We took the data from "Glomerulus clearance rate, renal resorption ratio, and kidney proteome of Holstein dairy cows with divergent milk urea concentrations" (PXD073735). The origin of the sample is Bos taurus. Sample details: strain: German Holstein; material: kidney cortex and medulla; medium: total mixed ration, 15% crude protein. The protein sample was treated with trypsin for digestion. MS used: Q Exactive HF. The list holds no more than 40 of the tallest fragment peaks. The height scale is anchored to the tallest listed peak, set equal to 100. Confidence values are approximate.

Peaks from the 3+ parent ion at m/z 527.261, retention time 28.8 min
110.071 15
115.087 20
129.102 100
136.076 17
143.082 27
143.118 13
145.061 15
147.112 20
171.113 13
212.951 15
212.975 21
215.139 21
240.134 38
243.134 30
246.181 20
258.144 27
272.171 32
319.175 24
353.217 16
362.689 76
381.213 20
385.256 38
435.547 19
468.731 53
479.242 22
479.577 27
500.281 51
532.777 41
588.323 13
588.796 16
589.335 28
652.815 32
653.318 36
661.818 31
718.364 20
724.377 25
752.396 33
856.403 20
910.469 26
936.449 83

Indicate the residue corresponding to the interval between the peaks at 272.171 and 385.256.
The spacing comes out at 113.085. That corresponds to leucine or isoleucine (L/I), residue mass 113.084.

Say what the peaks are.
110.07 [Imm-H] | 143.12 [int. GL-CO] | 145.06 [b2] | 171.11 [int. GL] | 215.14 [int. LE-CO] | 240.13 [b3-H2O] | 243.13 [int. LE] | 258.14 [b3] | 272.17 [y2] | 319.18 [y5²⁺] | 362.69 [y6²⁺] | 385.26 [y3] | 468.73 [y8²⁺] | 479.24 [y12³⁺] | 479.58 [y12³⁺+i] | 500.28 [y4] | 532.78 [y9²⁺] | 652.82 [y11-H2O²⁺] | 653.32 [y11-H2O²⁺+i] | 661.82 [y11²⁺] | 718.36 [y12²⁺] | 724.38 [y6] | 856.40 [b8] | 936.45 [y8]

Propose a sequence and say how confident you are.
SGLEEKPDSHDIPR [high, 99%]